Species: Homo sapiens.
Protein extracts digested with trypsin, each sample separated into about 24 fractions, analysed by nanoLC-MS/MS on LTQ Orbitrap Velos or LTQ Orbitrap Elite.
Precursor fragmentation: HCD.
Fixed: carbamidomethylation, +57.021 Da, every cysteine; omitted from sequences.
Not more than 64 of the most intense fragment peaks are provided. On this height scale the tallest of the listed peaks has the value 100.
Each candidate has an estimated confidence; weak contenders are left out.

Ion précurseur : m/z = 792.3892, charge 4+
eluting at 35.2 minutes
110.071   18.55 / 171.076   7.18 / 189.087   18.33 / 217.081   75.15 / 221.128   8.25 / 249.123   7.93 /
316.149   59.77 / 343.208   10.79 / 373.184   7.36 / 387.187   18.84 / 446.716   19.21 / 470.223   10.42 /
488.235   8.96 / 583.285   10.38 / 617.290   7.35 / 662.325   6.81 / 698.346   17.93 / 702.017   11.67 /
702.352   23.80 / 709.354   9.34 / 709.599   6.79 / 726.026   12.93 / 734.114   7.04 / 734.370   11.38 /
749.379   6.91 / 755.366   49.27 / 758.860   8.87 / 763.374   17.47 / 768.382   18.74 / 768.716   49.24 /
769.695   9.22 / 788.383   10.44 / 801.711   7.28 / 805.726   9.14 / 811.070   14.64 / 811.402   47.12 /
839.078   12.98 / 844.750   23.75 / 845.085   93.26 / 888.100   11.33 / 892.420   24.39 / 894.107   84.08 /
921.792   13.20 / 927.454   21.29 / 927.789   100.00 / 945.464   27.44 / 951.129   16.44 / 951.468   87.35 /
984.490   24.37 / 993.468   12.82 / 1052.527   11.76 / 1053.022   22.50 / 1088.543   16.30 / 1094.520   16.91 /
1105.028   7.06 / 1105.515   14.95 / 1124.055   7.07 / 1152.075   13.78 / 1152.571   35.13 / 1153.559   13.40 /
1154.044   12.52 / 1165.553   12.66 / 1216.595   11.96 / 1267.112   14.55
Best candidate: TDVATFTQGAAPGREDTGLLATTHGPEEAPR
Conf.: almost certain
Modifications: none
Chemical formula: C134H212N40O49
Backbone bonds with an ion: 16 of 30
Protein match: Perilipin-4 (PLIN4, Q96Q06)
Position in protein: 1118-1148
Taxon: Homo sapiens
Observed mass: 3165.528 Da
Marked peaks: 217.081 -> b2 | 316.149 -> b3 | 755.366 -> y7 | 768.716 -> y23+++ isotope | 1152.571 -> y23++ isotope | 892.420 -> y8 | 702.352 -> y20+++ isotope | 844.750 -> y25+++ | 1053.022 -> y20++ isotope | 927.454 -> y27+++ | 446.716 -> y8++ | 387.187 -> b4 | 768.382 -> y23+++ | 110.071 -> imm H | 189.087 -> a2 | 698.346 -> y6 | 1094.520 -> y10 | 951.129 -> y28+++ | 811.070 -> y24+++ | 1152.075 -> y23++ | 993.468 -> y9 | 1165.553 -> y11 | 1052.527 -> y20++ | 702.017 -> y20+++ | 343.208 -> y3 | 470.223 -> b5-H2O | 583.285 -> y11++ | 488.235 -> b5 | 617.290 -> b6-H2O | 749.379 -> y22+++